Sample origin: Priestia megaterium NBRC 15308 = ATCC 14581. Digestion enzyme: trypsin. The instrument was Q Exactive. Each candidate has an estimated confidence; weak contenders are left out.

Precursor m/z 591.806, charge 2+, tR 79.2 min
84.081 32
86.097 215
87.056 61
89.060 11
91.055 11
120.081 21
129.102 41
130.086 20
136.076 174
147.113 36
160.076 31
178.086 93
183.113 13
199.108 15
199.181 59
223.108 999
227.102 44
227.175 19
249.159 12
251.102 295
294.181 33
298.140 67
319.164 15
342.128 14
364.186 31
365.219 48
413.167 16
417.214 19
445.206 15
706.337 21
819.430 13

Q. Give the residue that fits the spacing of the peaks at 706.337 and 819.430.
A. The gap amounts to 113.093; the matching residue is leucine or isoleucine (L/I) at residue mass 113.084.

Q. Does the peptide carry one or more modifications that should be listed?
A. Modifications to report: none.

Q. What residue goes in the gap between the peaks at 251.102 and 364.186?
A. The gap comes to 113.084. The residue that fits is leucine or isoleucine (L/I), residue mass 113.084.

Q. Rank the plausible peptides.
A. SYLLDPEAFK (firm, 99%)

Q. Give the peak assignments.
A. 147.113 [y1 +K], 294.181 [y2 +F], 365.219 [y3 +A], 706.337 [y6 +DPE], 819.430 [y7 +L], 251.102 [b2 +SY], 364.186 [b3 +L], 129.102 [y1-H2O], 130.086 [y1-NH3], 223.108 [a2], 199.108 [int(PE-CO)], 199.181 [int(LL-CO)], 227.102 [int(PE)], 227.175 [int(LL)], 298.140 [int(PEA)], 342.128 [int(DPE)], 413.167 [int(DPEA)], 445.206 [int(PEAF)], 84.081 [imm(K-NH3)], 86.097 [imm(L/I)], 120.081 [imm(F)], 136.076 [imm(Y)]

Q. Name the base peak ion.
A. Assignment for m/z 223.108: a2, i.e. the first 2 residues (SY), charge 1+, minus CO.

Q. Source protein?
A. DUF1811 family protein (BG04_2689, A0A0B6AYA9), residues 49 to 58.

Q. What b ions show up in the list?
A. b2 and b3.